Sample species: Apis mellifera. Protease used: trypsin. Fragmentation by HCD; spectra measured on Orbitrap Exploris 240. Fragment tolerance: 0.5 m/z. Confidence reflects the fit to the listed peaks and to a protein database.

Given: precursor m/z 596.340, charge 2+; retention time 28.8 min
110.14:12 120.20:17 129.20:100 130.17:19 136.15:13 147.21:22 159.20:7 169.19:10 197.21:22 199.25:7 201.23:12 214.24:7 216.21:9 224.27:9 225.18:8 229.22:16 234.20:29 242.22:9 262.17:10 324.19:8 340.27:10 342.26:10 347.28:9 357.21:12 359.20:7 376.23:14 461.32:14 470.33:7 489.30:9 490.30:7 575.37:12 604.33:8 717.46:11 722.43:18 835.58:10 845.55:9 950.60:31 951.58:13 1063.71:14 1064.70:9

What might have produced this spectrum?
KLDIFNNLSK
Confidence in the match: secure
Other contenders: n/a

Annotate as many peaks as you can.
  147.21 y1
  234.20 y2
  347.28 y3
  461.32 y4
  575.37 y5
  722.43 y6
  835.58 y7
  950.60 y8
  1063.71 y9
  242.22 b2
  357.21 b3
  470.33 b4
  845.55 b7
  129.20 y1-H2O
  216.21 y2-H2O
  224.27 b2-H2O
  340.27 b3-NH3
  214.24 a2
  120.20 F immonium
  951.58 y8 M+1
  1064.70 y9 M+1

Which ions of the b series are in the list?
b2, b3, b4 and b7.